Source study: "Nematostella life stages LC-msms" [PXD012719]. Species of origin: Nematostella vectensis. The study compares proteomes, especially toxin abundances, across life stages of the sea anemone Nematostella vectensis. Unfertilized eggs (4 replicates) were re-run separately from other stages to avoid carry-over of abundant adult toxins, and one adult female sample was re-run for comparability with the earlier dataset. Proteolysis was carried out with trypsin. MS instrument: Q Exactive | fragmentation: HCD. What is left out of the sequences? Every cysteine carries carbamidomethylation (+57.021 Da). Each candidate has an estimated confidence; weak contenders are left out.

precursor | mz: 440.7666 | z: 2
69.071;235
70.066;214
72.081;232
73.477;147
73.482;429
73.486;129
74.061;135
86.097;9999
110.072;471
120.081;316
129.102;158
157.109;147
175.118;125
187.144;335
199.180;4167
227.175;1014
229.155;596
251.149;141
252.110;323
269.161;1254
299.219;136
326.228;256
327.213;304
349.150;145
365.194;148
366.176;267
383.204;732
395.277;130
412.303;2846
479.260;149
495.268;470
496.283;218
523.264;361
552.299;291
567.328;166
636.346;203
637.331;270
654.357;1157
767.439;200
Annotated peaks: 269.161 = y2 +HL, 383.204 = y3 +N, 496.283 = y4 +I, 567.328 = y5 +A, 654.357 = y6 +S, 767.439 = y7 +L, 227.175 = b2 +IL, 251.149 = y2-H2O, 365.194 = y3-H2O, 366.176 = y3-NH3, 479.260 = y4-NH3, 636.346 = y6-H2O, 637.331 = y6-NH3, 199.180 = a2, 252.110 = internal NH, 86.097 = imm L/I, 110.072 = imm H
Plausible peptides:
* ILSAINHL (0.99)
Mods: none
Calculated mass: 879.5178 Da
Matched intensity: 72%
Cleavages seen: 6 of 7
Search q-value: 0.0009
Protein: Uncharacterized protein (NEMVEDRAFT_v1g245153, A7SGM0)
Taxon: Nematostella vectensis
Residues whose order the peaks leave open: H7-L8